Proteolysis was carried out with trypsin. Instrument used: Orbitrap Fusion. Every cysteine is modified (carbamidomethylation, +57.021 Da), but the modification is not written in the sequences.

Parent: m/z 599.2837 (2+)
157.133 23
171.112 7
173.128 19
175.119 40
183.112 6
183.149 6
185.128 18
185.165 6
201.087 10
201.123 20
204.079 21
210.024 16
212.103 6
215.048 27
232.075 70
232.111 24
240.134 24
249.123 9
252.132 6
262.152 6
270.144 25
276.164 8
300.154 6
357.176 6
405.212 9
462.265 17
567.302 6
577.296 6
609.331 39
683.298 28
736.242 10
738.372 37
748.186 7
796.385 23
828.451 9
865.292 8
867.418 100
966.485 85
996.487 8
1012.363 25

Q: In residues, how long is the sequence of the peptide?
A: 10 residues long.

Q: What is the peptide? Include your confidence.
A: ACVEEFSISR (confidence 0.99)

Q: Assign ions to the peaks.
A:
* 173.128 = internal-SI-CO
* 175.119 = y1+
* 183.112 = internal-SI-H2O
* 201.123 = internal-SI
* 204.079 = a2+
* 232.075 = b2+
* 262.152 = y2+
* 462.265 = y4+
* 609.331 = y5+
* 738.372 = y6+
* 867.418 = y7+
* 966.485 = y8+

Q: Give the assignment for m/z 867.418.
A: What appears at m/z 867.418 is y7+, namely the last 7 residues (EEFSISR), charge 1+.

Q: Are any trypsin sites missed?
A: The peptide contains none.

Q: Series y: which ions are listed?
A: y1, y2, y4, y5, y6, y7 and y8.